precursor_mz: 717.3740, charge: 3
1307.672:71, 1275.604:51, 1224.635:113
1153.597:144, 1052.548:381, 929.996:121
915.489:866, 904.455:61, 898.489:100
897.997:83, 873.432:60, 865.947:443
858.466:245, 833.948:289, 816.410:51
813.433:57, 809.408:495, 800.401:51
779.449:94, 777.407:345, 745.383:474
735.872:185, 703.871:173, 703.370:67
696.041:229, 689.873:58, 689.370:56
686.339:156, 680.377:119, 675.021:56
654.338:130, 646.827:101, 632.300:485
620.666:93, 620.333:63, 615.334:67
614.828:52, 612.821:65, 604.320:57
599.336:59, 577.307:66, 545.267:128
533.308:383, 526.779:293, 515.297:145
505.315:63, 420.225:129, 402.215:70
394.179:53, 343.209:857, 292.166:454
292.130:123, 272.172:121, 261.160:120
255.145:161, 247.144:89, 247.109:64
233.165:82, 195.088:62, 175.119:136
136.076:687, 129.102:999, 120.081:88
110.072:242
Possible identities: {"GAYKIFVM(+15.99)ATHGLLSSDAPR": "99%"}
Mods: oxidation on M8
Molecular formula: C96H152N26O28S
Matched intensity: 86%
Cleavages seen: 16 of 19
Source protein: Phosphoribosyl pyrophosphate synthase-associated protein 2 (PRPSAP2, O60256)
Location: 289-308
Taxon: Homo sapiens
Explained peaks: 175.119 [y1]; 272.172 [y2]; 343.209 [y3]; 545.267 [y5]; 632.300 [y6]; 745.383 [y7]; 858.466 [y8]; 915.489 [y9]; 1052.548 [y10]; 526.779 [y10(2+)]; 1153.597 [y11]; 577.307 [y11(2+)]; 1224.635 [y12]; 612.821 [y12(2+)]; 686.339 [y13(2+)]; 735.872 [y14(2+)]; 809.408 [y15(2+)]; 865.947 [y16(2+)]; 929.996 [y17(2+)]; 620.333 [y17(3+)]; 292.130 [b3]; 420.225 [b4]; 533.308 [b5]; 680.377 [b6]; 779.449 [b7]; 646.827 [b12(2+)]; 703.370 [b13(2+)]; 904.455 [b17(2+)]; 255.145 [y2-NH3]; 1307.672 [y13-CH4SO]; 654.338 [y13-CH4SO(2+)]; 703.871 [y14-CH4SO(2+)]; 777.407 [y15-CH4SO(2+)]; 800.401 [y15-H2O(2+)]; 833.948 [y16-CH4SO(2+)]; 897.997 [y17-CH4SO(2+)]; 402.215 [b4-H2O]; 515.297 [b5-H2O]; 505.315 [a5]; 696.041 [prec-CH4SO(3+)]; 195.088 [HG internal]; 233.165 [IF-CO internal]; 247.109 [VM(+15.99) internal]; 247.144 [FV internal]; 261.160 [IF internal]; 292.166 [YK internal]; 394.179 [FVM(+15.99) internal]; 110.072 [imm(H)]; 120.081 [imm(F)]; 136.076 [imm(Y)]; 620.666 [y17(3+) isotope]

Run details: The sample was prepared from Homo sapiens. Proteins were subjected to digestion with trypsin. How were the ions fragmented? By HCD.